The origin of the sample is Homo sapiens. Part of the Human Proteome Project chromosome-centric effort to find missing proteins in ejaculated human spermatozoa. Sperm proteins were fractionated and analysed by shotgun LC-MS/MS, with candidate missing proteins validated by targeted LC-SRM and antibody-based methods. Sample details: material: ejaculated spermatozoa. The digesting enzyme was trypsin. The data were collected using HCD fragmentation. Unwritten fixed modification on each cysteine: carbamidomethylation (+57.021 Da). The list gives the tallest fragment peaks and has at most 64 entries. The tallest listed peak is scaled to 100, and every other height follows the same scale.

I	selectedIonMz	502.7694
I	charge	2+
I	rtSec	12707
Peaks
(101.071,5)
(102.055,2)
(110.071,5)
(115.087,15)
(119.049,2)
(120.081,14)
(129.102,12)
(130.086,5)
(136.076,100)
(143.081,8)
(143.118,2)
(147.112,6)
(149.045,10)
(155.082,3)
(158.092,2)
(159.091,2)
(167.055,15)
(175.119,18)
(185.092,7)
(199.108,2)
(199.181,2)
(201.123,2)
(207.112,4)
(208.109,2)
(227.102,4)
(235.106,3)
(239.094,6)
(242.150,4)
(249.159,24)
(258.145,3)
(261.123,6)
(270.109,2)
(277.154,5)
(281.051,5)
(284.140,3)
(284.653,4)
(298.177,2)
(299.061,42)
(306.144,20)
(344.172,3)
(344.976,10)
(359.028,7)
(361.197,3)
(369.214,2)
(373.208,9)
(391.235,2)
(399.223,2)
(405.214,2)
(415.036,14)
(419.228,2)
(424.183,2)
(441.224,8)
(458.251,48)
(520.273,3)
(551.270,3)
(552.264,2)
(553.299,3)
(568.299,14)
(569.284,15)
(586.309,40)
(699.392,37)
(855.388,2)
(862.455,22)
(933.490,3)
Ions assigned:
101.07 → Imm-Q
115.09 → a2
136.08 → Imm-Y
143.08 → b2
158.09 → y1-17
159.09 → Imm-W
175.12 → y1
207.11 → internal AY-28
235.11 → internal AY
242.15 → internal IQ
249.16 → internal YI-28
277.15 → internal YI
284.14 → internal PW
306.14 → b3
344.17 → y2-17
361.20 → y2
391.24 → a4
405.21 → internal YIQ
419.23 → b4
441.22 → y3-17
458.25 → y3
568.30 → y4-18
569.28 → y4-17
586.31 → y4
699.39 → y5
862.46 → y6
933.49 → y7
Ranking:
- AAYIQPWR (99%)
Modified residues: none; Chemical formula: C48H69N13O11; Theoretical neutral mass: 1003.5240 Da; Intensity explained: 65%; From protein: Tektin-like protein 1 (TEKTL1, Q8IYK2); Neutral mass: 1003.524 Da